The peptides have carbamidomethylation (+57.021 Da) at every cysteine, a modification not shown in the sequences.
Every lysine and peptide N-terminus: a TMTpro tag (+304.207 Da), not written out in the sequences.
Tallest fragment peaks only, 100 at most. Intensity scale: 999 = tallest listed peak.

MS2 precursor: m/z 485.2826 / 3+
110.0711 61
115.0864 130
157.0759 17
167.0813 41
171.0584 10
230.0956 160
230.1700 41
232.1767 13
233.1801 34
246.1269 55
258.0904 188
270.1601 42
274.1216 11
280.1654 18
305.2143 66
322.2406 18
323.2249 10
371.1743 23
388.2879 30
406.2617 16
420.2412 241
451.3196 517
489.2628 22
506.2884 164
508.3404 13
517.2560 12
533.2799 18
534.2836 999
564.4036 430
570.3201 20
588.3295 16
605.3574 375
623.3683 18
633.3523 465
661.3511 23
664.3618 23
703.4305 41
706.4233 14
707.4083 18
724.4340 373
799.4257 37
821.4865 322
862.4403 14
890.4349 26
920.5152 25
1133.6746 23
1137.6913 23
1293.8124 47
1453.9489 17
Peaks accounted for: y1 +K (451.3196) | y2 +L (564.4036) | y3 +C (724.4340) | y4 +P (821.4865) | b1 +D (420.2412) | b2 +N (534.2836) | b3 +V (633.3523) | b5 +PC (890.4349) | y3-18 (706.4233) | y3-17 (707.4083) | b2-17 (517.2560) | a2 (506.2884) | a3 (605.3574) | a5 (862.4403) | internal PC-28 (230.0956) | internal CL-28 (246.1269) | internal PC (258.0904) | internal CL (274.1216) | internal PCL (371.1743) | tag ion (305.2143)
Top hit: DNVPCLK - very strong, 99%
Modified residues: only the fixed ones
Molecular formula: C51[13C]14H110N12[15N]4O18S
Calculated monoisotopic mass: 1452.8256 Da
Precursor error: +0.3 ppm
Cleavages seen: 6 of 6
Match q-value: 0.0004
Organism: Rattus norvegicus
Order not fixed by the main ion series: none

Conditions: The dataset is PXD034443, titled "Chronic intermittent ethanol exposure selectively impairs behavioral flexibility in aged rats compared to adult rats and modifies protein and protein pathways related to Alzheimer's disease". This sample is of Rattus norvegicus origin. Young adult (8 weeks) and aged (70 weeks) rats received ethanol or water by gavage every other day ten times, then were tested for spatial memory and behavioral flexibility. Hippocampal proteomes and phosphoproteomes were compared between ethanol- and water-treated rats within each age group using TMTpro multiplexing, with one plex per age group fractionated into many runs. Experimental condition: material: hippocampus; time: aged (70 weeks old at start); tmt mix: ethanol gavage and water gavage rats; fraction: 3. enzyme=trypsin. Instrument used: Q Exactive HF.